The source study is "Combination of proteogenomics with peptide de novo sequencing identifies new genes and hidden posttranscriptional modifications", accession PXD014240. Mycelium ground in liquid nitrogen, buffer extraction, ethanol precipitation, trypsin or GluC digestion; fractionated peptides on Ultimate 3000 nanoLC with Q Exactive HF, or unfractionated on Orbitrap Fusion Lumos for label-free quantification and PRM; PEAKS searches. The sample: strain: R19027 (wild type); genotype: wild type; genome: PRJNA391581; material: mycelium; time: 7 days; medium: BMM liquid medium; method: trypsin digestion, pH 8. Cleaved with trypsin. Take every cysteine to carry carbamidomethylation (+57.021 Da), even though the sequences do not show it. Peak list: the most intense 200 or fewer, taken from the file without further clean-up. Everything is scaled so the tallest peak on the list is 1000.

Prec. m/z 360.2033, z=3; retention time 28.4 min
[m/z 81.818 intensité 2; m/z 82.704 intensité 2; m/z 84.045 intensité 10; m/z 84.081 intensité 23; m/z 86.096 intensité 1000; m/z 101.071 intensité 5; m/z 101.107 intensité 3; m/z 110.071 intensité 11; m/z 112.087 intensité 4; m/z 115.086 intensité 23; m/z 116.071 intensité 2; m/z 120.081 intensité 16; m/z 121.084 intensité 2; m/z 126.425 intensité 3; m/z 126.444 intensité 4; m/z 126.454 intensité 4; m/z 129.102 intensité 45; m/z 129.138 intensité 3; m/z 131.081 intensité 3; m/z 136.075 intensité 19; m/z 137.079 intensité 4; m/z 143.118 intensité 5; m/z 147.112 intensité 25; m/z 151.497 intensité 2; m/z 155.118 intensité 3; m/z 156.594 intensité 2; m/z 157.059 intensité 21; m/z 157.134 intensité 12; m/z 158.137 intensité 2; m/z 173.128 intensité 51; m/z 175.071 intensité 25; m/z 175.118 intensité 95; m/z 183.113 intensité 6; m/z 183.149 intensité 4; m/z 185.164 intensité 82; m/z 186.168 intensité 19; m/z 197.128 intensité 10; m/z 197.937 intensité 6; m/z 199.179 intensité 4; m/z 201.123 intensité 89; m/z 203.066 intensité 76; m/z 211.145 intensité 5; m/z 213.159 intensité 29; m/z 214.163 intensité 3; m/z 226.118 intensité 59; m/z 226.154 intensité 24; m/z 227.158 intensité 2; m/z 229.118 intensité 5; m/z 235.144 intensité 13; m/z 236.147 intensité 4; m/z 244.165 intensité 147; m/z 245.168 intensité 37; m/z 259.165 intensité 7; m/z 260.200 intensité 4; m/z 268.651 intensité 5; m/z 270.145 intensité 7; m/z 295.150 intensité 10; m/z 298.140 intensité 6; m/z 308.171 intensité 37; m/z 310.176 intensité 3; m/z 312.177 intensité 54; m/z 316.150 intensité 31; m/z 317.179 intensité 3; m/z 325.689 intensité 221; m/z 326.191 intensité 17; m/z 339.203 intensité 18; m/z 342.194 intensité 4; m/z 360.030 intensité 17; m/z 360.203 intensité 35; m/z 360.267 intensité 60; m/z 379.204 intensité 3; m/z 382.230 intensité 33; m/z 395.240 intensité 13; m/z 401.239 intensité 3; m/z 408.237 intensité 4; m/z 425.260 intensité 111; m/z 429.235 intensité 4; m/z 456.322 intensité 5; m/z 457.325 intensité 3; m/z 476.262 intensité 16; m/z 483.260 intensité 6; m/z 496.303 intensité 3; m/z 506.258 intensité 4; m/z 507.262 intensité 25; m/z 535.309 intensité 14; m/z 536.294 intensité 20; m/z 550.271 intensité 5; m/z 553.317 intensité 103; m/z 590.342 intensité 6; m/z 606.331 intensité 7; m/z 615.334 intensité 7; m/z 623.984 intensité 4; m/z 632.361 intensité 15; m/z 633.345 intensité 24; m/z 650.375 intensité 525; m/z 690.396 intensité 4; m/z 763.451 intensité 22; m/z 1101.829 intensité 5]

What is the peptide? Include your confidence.
ISDLPQLHR, 90%

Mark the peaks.
84.045 [imm. Q-NH3], 86.096 [imm. L/I], 101.071 [imm. Q], 110.071 [imm. H], 112.087 [imm. R-NH3], 156.594 [y2++], 173.128 [a2+], 175.071 [int. SD-CO], 175.118 [y1+], 183.113 [b2-H2O+], 183.149 [int. LP-CO], 201.123 [b2+], 203.066 [int. SD], 211.145 [int. LP], 226.118 [int. PQ], 229.118 [int. DL], 268.651 [y4-NH3++], 295.150 [y2-NH3+], 298.140 [b3-H2O+], 312.177 [y2+], 316.150 [b3+], 317.179 [y5-NH3++], 325.689 [y5++], 326.191 [y5++ 13C], 339.203 [int. LPQ], 360.203 [precursor+++], 379.204 [int. QLH], 382.230 [y6++], 401.239 [a4+], 408.237 [y3-NH3+], 425.260 [y3+], 429.235 [b4+], 476.262 [int. PQLH], 483.260 [y8++], 535.309 [y4-H2O+], 536.294 [y4-NH3+], 553.317 [y4+], 633.345 [y5-NH3+], 650.375 [y5+], 763.451 [y6+]

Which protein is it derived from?
Cupin type-2 domain-containing protein (SMACR_03348, A0A8S8ZK08), residues 13 to 21.